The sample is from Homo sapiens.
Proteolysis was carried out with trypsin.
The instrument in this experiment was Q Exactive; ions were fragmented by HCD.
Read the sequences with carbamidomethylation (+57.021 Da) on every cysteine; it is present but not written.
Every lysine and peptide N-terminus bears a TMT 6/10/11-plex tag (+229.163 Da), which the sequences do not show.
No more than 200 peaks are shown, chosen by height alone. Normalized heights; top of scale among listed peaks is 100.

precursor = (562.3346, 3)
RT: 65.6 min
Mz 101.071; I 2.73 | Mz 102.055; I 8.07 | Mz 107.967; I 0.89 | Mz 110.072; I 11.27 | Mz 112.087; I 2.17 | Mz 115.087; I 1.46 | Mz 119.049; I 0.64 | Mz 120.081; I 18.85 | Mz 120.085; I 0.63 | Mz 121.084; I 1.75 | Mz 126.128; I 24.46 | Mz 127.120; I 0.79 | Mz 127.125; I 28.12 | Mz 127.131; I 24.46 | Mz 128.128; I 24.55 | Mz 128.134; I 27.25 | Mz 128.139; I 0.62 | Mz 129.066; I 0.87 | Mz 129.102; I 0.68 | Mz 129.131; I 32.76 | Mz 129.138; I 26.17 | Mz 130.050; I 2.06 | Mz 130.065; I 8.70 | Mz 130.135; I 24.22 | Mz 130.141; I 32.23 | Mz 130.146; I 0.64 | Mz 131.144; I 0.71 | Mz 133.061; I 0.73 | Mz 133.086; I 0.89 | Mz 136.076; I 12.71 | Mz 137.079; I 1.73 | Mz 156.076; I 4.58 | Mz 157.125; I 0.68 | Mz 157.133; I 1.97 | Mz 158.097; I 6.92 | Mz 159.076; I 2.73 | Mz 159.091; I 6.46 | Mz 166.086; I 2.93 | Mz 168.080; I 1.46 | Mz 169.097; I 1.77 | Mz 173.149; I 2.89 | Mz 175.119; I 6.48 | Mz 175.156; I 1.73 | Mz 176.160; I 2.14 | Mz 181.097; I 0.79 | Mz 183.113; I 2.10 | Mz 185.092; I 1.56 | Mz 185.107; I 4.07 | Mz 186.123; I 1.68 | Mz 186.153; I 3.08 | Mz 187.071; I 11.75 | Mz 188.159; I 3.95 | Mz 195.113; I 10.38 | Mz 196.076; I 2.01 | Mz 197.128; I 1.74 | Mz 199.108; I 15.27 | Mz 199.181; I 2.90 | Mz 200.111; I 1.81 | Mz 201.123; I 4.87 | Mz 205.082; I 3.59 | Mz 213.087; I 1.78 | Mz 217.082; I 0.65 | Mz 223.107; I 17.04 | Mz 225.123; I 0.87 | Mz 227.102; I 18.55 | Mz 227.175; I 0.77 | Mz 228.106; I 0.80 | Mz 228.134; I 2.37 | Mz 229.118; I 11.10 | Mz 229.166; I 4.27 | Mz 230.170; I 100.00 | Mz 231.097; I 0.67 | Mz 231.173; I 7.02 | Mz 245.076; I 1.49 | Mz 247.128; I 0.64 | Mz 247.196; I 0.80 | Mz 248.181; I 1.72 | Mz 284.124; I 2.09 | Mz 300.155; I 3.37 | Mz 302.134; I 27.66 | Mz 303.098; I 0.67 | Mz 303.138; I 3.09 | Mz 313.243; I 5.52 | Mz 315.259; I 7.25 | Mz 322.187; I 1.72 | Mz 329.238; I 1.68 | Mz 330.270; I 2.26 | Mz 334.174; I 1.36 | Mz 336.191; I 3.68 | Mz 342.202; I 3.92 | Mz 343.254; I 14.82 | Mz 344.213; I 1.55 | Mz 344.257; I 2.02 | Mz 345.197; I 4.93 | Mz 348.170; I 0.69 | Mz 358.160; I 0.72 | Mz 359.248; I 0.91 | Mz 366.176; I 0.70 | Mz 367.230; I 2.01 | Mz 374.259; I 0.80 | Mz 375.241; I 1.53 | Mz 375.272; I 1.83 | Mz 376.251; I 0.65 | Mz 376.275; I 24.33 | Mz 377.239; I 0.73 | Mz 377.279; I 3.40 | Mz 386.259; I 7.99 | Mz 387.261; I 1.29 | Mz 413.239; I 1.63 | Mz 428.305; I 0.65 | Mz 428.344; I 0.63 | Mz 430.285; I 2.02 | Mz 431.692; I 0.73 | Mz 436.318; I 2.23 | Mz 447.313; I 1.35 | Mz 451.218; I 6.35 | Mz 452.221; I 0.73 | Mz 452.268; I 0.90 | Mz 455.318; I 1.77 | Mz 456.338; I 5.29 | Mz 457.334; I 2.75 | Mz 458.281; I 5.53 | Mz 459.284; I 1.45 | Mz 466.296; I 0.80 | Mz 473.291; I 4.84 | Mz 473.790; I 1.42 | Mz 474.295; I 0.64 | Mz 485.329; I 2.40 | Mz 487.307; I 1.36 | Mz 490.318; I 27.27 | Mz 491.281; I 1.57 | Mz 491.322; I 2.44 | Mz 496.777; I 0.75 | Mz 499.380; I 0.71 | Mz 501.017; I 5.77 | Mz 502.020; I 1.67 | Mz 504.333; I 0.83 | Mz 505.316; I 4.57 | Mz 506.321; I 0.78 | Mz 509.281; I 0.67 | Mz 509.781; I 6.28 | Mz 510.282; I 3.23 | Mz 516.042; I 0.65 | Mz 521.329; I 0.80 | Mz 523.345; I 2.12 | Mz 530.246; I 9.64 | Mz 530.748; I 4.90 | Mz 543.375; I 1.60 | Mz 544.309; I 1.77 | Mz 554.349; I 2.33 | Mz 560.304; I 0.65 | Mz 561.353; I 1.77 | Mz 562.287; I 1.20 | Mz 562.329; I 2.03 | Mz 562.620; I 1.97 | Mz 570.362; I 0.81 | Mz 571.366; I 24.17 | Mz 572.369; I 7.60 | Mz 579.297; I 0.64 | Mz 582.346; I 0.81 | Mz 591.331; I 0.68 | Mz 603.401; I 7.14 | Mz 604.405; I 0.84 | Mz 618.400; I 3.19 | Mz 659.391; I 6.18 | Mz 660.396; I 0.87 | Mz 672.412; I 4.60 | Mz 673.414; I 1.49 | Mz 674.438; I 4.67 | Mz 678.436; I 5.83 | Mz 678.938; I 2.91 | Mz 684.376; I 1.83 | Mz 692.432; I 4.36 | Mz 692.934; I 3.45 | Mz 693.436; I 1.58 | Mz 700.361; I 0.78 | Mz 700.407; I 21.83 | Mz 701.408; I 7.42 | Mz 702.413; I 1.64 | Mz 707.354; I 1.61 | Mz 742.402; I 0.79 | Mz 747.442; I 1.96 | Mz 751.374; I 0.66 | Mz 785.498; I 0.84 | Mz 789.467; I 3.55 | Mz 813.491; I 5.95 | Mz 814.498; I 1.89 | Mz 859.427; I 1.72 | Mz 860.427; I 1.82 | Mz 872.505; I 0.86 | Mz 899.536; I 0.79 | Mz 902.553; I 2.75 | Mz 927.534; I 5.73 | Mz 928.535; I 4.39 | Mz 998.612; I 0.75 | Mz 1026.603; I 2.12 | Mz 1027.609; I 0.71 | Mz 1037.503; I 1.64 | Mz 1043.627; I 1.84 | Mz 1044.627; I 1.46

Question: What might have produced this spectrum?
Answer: IIDELNVKPEG (prob. 99%)

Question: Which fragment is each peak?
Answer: [(205.082, "y2"), (302.134, "y3"), (659.391, "y4"), (872.505, "y6"), (343.254, "b1"), (456.338, "b2"), (571.366, "b3"), (700.407, "b4"), (813.491, "b5"), (927.534, "b6"), (1026.603, "b7"), (692.432, "b8++"), (187.071, "y2-H2O"), (284.124, "y3-H2O"), (315.259, "a1"), (428.344, "a2"), (543.375, "a3"), (672.412, "a4"), (785.498, "a5"), (899.536, "a6"), (998.612, "a7"), (562.329, "parent+++"), (358.160, "IDE internal"), (102.055, "imm(E)"), (230.170, "cleaved tag"), (126.128, "tag reporter"), (127.120, "tag reporter"), (127.125, "tag reporter"), (127.131, "tag reporter"), (128.128, "tag reporter"), (128.134, "tag reporter"), (128.139, "tag reporter"), (129.131, "tag reporter"), (129.138, "tag reporter"), (130.135, "tag reporter"), (130.141, "tag reporter"), (130.146, "tag reporter"), (131.144, "tag reporter"), (231.173, "cleaved tag M+1"), (303.138, "y3 M+1"), (344.257, "b1 M+1"), (572.369, "b3 M+1"), (660.396, "y4 M+1"), (673.414, "a4 M+1"), (692.934, "b8++ M+1"), (693.436, "b8++ M+2"), (701.408, "b4 M+1"), (702.413, "b4 M+2"), (814.498, "b5 M+1"), (928.535, "b6 M+1"), (1027.609, "b7 M+1")]